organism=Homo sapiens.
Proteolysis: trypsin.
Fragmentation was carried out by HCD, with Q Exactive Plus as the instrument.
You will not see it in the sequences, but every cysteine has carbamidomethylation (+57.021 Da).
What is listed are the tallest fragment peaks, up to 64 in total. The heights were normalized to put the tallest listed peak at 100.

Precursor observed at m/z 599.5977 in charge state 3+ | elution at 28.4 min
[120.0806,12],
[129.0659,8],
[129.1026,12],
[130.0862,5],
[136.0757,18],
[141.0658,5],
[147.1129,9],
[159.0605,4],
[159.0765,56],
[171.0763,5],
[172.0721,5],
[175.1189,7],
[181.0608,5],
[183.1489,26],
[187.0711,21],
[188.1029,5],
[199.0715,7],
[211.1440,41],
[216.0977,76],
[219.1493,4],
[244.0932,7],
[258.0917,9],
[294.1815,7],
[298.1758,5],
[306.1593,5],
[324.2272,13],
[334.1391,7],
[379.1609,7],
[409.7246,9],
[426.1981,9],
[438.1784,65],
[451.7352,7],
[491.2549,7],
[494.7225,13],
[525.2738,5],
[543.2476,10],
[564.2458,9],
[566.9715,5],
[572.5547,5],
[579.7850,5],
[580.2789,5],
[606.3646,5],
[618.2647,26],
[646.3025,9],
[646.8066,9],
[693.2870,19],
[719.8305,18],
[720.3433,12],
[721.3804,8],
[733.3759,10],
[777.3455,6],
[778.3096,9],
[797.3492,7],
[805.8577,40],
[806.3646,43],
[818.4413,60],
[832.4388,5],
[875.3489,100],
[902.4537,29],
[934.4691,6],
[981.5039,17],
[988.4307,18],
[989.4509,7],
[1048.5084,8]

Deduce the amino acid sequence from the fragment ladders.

The precursor's neutral mass is 1795.771 Da, given m/z 599.5977 and charge 3+.

Here is the y series, read from the C-terminus and starting from water plus a proton (19.018):
y1 175.1189: +156.1011 = R
y2 306.1593: +131.0404 = M
y4 564.2458: +258.0865 = tentatively E + E
y5 693.2870: +129.0412 = E
y6 806.3646: +113.0776 = L/I
y7 934.4691: +128.1045 = K
y8 1048.5084: +114.0393 = N
Interval from the last y ion to the full peptide (MH+): 748.27 = an unresolved gap

Series: b; read from: N-terminus; start: a proton (1.007):
b(n) 187.0711: +186.0638 = possibly W, or A + D, or E + G
b(n) 244.0932: +57.0221 = G

The complement of y 1048.5084 lies 505.18 from b 244.0932: an unresolved gap

Together the steps give [gap 186.0638]G[gap 505.18]NKLE[gap 258.0865]MR, with each open stretch written as its mass. Leu and Ile weigh the same, so both are written L.

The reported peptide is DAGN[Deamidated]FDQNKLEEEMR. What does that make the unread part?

Gap 186.0638 -> DA (186.064)
Gap 505.18 -> N[Deamidated]FDQ (505.181)
Gap 258.0865 -> EE (258.085)
Its calculated mass is 1795.768 Da, and the precursor gives 1795.771.

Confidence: 0.99
Annotation:
120.0806  Imm-F
159.0765  a2
175.1189  y1
187.0711  b2
216.0977  a3
244.0932  b3
306.1593  y2
564.2458  y4
579.7850  y9-H2O²⁺
580.2789  y9-NH3²⁺
646.3025  y10²⁺
646.8066  y10²⁺ isotope
693.2870  y5
719.8305  y11²⁺
777.3455  y12²⁺
797.3492  y13-NH3²⁺
805.8577  y13²⁺
806.3646  y6
934.4691  y7
1048.5084  y8